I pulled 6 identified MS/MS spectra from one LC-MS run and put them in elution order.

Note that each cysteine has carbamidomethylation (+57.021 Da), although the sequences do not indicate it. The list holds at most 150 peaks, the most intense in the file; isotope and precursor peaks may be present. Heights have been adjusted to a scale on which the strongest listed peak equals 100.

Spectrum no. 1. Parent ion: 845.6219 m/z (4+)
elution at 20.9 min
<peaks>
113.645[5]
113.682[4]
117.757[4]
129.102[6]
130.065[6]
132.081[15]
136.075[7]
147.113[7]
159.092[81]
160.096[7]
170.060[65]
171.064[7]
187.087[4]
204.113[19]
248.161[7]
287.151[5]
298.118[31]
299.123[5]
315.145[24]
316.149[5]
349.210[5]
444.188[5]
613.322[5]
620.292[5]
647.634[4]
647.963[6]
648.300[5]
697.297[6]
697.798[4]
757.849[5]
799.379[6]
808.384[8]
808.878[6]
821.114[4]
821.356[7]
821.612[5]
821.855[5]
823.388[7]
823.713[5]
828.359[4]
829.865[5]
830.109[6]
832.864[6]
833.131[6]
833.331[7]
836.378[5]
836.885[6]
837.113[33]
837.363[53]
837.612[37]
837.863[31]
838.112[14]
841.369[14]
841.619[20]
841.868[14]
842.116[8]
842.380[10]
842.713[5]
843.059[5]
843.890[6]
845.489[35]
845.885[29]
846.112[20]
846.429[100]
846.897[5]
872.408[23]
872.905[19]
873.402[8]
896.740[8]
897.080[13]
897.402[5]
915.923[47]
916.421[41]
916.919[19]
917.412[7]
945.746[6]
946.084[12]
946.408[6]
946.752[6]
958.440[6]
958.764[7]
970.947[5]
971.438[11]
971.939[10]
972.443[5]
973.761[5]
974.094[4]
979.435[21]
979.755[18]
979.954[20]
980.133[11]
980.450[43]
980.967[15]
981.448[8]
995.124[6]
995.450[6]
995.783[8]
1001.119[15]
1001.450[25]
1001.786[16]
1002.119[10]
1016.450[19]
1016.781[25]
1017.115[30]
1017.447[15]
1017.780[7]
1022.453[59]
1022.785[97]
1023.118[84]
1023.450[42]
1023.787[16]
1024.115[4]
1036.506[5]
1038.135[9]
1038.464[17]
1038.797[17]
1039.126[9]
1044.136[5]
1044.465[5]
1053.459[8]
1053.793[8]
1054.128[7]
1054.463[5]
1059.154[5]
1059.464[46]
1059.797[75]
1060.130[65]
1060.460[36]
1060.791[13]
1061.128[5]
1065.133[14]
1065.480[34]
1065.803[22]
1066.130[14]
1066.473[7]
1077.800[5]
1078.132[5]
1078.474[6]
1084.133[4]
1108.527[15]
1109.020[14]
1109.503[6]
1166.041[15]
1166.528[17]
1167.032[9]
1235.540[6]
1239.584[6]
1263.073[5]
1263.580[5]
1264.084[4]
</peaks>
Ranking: {"WQETM[+15.9949]YGHDSGIQSGATTVRDDEGEYTTTK": 0.99}
Ions assigned: 129.102 [y1-H2O+], 136.075 [Imm-Y], 147.113 [y1+], 159.092 [Imm-W], 160.096 [Imm-W iso1], 248.161 [y2+], 287.151 [a2+], 298.118 [b2-NH3+], 299.123 [b2-NH3+ iso1], 315.145 [b2+], 316.149 [b2+ iso1], 349.210 [y3+], 444.188 [b3+], 613.322 [y5+], 757.849 [y13++], 799.379 [y7+], 808.384 [y14++], 823.388 [y23+++], 841.369 [parent-NH3++++], 841.619 [parent-NH3++++ iso1], 841.868 [parent-NH3++++ iso2], 842.116 [parent-NH3++++ iso3], 843.890 [y15++], 872.408 [y16++], 872.905 [y16++ iso1], 873.402 [y16++ iso2], 896.740 [y25+++], 897.080 [y25+++ iso1], 915.923 [y17++], 916.421 [y17++ iso1], 916.919 [y17++ iso2], 945.746 [y26+++], 946.084 [y26+++ iso1], 970.947 [y18-H2O++], 971.438 [y18-NH3++], 971.939 [y18-NH3++ iso1], 972.443 [y18-NH3++ iso2], 979.435 [y27+++], 979.954 [y18++], 980.450 [y18++ iso1], 1022.453 [y28+++], 1022.785 [y28+++ iso1], 1023.118 [y28+++ iso2], 1023.450 [y28+++ iso3], 1036.506 [y19++], 1065.133 [y29+++], 1108.527 [y21++], 1109.020 [y21++ iso1], 1166.041 [y22++], 1263.073 [y24++], 1263.580 [y24++ iso1], 1264.084 [y24++ iso2]

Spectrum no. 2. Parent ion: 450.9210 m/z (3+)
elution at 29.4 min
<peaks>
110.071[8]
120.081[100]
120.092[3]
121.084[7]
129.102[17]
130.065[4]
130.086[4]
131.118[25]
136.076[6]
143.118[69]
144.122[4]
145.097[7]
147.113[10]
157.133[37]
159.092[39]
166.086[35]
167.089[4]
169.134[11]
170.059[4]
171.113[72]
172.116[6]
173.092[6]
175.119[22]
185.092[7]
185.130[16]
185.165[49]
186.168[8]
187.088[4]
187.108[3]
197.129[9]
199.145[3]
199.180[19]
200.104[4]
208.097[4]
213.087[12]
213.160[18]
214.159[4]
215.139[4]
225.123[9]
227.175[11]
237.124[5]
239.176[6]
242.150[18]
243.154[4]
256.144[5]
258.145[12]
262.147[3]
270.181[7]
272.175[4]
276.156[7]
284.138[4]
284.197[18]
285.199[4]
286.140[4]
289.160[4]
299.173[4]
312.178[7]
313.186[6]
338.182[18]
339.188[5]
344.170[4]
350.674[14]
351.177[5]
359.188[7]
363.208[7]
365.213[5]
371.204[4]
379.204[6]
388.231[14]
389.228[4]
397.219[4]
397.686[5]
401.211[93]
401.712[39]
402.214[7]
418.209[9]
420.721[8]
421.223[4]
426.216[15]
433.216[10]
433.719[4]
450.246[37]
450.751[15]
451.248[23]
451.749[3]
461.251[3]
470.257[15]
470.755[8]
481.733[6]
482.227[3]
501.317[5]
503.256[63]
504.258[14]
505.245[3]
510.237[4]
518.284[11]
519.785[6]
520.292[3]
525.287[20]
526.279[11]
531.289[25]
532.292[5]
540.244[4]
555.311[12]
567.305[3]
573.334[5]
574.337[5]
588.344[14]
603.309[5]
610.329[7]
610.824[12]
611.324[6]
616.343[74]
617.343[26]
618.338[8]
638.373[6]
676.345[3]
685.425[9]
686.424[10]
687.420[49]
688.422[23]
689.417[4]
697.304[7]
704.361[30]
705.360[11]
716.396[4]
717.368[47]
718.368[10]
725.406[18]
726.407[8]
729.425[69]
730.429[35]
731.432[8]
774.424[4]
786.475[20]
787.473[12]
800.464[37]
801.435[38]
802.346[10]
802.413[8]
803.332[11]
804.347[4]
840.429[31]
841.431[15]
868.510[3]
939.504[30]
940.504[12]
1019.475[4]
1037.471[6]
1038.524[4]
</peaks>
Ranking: {"LQAVVDSLVNHR": 0.90}
Ions assigned: 110.071 [Imm-H], 175.119 [y1+], 225.123 [b2-NH3+], 242.150 [b2+], 243.154 [b2+ iso1], 312.178 [y2+], 313.186 [b3+], 363.208 [y6++], 420.721 [y7++], 421.223 [y7++ iso1], 426.216 [y3+], 461.251 [y8-H2O++], 470.257 [y8++], 470.755 [y8++ iso1], 519.785 [y9++], 525.287 [y4+], 555.311 [y10++], 610.329 [y11-H2O++], 610.824 [y11-NH3++], 611.324 [y11-NH3++ iso1], 638.373 [y5+], 725.406 [y6+], 726.407 [y6+ iso1], 840.429 [y7+], 841.431 [y7+ iso1], 939.504 [y8+], 940.504 [y8+ iso1]
Further peaks fit a co-eluting peptide: VALLDVNR/2 at m/z 450.27, with 171.113 [b2+], 284.197 [b3+], 289.160 [y2+], 388.231 [y3+], 503.256 [y4+], 616.343 [y5+], 729.425 [y6+], 800.464 [y7+]

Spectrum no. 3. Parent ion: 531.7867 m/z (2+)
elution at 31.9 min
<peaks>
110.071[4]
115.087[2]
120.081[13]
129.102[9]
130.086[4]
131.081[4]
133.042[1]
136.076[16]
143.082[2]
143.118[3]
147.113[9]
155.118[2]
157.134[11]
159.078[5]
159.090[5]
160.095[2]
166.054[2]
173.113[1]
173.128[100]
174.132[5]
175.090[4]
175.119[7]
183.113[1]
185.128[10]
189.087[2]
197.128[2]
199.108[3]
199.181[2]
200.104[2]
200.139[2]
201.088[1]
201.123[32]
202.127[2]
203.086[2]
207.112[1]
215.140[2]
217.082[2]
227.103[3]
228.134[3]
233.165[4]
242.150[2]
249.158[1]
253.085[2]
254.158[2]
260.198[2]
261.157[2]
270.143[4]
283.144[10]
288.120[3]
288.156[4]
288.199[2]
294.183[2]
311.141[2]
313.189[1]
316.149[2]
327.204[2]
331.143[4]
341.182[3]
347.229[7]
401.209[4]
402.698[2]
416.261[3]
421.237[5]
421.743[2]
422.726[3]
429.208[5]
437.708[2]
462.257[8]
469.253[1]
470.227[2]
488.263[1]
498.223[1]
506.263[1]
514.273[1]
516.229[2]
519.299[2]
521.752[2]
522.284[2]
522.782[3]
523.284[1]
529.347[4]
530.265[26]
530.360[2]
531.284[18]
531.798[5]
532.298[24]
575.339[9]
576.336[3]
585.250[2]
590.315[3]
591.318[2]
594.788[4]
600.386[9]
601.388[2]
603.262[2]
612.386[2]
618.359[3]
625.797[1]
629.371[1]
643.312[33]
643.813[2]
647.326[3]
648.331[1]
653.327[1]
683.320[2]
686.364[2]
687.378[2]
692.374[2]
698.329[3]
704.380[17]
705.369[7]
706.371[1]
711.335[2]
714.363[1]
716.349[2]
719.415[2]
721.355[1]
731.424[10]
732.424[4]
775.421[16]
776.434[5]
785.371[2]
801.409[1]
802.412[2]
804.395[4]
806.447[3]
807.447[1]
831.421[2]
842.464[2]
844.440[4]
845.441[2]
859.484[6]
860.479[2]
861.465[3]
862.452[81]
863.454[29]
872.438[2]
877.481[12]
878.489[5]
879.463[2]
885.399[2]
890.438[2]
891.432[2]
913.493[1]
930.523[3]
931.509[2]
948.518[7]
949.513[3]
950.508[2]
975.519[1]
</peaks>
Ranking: {"SLSAEIDSLK": 0.99}
Ions assigned: 129.102 [y1-H2O+], 130.086 [y1-NH3+], 131.081 [internal-SA-CO], 147.113 [y1+], 159.078 [internal-SA], 173.128 [a2+], 174.132 [a2+ iso1], 183.113 [b2-H2O+], 201.088 [internal-AE], 201.123 [b2+], 202.127 [b2+ iso1], 260.198 [y2+], 270.143 [b3-H2O+], 288.120 [internal-SAE], 288.156 [b3+], 316.149 [internal-IDS], 341.182 [b4-H2O+], 347.229 [y3+], 422.726 [y8-H2O++], 462.257 [y4+], 470.227 [b5-H2O+], 522.782 [parent-H2O++], 523.284 [parent-H2O++ iso1], 575.339 [y5+], 698.329 [b7-H2O+], 704.380 [y6+], 716.349 [b7+], 775.421 [y7+], 785.371 [b8-H2O+], 844.440 [y8-H2O+], 845.441 [y8-H2O+ iso1], 862.452 [y8+], 863.454 [y8+ iso1]

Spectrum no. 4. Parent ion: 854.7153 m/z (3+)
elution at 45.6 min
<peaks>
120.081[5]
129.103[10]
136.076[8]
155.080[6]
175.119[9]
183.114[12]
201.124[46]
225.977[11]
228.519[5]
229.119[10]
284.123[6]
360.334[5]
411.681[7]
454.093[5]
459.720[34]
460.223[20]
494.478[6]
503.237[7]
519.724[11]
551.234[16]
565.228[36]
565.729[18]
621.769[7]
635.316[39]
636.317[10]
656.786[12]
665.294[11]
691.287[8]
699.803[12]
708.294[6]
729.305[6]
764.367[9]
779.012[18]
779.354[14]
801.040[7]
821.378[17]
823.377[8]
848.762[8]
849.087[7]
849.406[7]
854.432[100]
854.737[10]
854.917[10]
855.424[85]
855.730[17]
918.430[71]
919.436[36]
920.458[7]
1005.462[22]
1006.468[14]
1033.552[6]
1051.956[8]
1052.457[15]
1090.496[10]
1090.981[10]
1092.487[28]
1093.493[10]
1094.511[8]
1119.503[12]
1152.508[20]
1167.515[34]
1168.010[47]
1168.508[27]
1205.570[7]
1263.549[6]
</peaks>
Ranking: {"EVPGPGFDHNFCLSSPGEPYAER": 0.90}
Ions assigned: 120.081 [Imm-F], 136.076 [Imm-Y], 155.080 [internal-PG], 175.119 [y1+], 201.124 [a2+], 229.119 [b2+], 284.123 [internal-PGE], 459.720 [y8++], 460.223 [y8++ iso1], 503.237 [y9++], 635.316 [y5+], 636.317 [y5+ iso1], 764.367 [y6+], 821.378 [y7+], 918.430 [y8+], 919.436 [y8+ iso1], 1005.462 [y9+], 1006.468 [y9+ iso1], 1090.496 [y19++], 1092.487 [y10+], 1093.493 [y10+ iso1], 1167.515 [y21++], 1168.010 [y21++ iso1], 1168.508 [y21++ iso2], 1205.570 [y11+]

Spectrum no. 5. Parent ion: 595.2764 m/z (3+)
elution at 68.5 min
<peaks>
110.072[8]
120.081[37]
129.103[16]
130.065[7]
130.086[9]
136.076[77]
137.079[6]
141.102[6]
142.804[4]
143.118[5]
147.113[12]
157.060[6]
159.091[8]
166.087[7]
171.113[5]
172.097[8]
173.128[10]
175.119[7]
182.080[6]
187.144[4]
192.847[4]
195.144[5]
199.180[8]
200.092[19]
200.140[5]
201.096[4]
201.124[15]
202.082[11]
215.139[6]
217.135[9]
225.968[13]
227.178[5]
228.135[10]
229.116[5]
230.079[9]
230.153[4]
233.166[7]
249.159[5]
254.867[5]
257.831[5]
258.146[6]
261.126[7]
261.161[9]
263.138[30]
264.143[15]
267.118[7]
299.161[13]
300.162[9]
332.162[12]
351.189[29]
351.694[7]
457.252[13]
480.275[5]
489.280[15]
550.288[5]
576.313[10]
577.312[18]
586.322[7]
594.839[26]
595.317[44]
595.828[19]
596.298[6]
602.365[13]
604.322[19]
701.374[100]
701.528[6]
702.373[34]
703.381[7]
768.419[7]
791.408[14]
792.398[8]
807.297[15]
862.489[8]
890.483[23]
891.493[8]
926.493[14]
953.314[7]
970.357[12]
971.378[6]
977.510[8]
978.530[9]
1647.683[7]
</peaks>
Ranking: {"DNMDPYAYLPFGAGPR": 0.90}
Ions assigned: 120.081 [Imm-F], 136.076 [Imm-Y], 137.079 [Imm-Y iso1], 175.119 [y1+], 202.082 [a2+], 230.079 [b2+], 332.162 [internal-PYA], 351.189 [y7++], 351.694 [y7++ iso1], 457.252 [y5+], 604.322 [y6+], 701.374 [y7+], 702.373 [y7+ iso1], 703.381 [y7+ iso2], 807.297 [b7+], 970.357 [b8+], 977.510 [y9+]

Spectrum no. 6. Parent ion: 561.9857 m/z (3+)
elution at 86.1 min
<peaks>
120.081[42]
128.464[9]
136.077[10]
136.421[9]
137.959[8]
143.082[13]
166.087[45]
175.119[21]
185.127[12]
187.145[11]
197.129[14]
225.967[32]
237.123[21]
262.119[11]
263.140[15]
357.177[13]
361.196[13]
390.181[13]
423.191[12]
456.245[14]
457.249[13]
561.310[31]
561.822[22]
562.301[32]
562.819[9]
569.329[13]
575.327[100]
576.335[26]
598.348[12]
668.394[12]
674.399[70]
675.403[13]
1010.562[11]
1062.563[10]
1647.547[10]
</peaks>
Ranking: {"AAVDVIVDNLVTLWR": 0.99}
Ions assigned: 143.082 [b2+], 175.119 [y1+], 357.177 [b4+], 361.196 [y2+], 456.245 [b5+], 569.329 [b6+], 575.327 [y4+], 576.335 [y4+ iso1], 668.394 [b7+], 674.399 [y5+], 675.403 [y5+ iso1], 1010.562 [b10+]

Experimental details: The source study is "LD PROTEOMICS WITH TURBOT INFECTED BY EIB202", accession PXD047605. Derived from Scophthalmus maximus. Experimental condition: material: liver lipid droplets; time: 48 hours post-injection; treatment: PBS injection (control). Cleaved with trypsin. Run on Q Exactive HF, fragmented with HCD.